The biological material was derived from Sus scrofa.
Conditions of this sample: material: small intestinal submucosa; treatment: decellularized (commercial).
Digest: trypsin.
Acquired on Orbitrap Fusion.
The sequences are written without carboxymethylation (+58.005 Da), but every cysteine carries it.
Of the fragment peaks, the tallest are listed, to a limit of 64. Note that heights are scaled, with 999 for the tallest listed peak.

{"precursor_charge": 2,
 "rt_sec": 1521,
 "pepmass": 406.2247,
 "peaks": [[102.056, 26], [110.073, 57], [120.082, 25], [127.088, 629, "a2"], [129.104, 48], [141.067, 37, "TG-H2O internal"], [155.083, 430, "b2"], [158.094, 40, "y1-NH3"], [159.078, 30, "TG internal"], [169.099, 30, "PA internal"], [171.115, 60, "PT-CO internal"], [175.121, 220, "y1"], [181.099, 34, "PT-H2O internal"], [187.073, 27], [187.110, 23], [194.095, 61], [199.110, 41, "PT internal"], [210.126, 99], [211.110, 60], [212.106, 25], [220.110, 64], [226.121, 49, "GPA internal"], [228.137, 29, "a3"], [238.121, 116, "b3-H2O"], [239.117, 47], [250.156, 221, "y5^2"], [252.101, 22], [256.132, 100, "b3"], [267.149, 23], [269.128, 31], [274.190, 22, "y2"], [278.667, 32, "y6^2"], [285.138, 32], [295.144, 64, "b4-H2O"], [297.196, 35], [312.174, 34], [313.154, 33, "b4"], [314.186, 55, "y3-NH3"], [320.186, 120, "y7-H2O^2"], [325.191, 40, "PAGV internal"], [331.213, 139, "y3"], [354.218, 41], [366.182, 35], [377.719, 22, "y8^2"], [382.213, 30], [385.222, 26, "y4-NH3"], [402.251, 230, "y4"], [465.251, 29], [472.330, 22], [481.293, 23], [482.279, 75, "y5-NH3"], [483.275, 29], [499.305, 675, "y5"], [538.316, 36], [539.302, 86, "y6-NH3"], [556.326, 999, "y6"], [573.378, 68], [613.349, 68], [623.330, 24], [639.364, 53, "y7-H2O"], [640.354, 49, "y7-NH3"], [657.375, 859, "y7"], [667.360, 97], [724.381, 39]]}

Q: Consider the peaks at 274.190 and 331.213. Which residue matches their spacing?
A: It works out to 57.023, which fits glycine (G) (residue mass 57.021).

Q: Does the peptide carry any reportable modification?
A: The answer is no.

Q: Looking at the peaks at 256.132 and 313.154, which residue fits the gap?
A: For a gap of 57.022, the match is glycine (G), with residue mass 57.021.

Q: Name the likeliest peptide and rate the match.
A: GPTGPAGVR [99%]

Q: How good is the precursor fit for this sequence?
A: That is an error of +0.1 ppm, since the calculated m/z is 406.2247.

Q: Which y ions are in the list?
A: y1, y2, y3, y4, y5, y6, y7 and y8.

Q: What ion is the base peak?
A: The signal at m/z 556.326 corresponds to y6, namely the last 6 residues (GPAGVR), charge 1+.

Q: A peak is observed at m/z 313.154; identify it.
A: The ion b4 accounts for m/z 313.154: the first 4 residues (GPTG), charge 1+.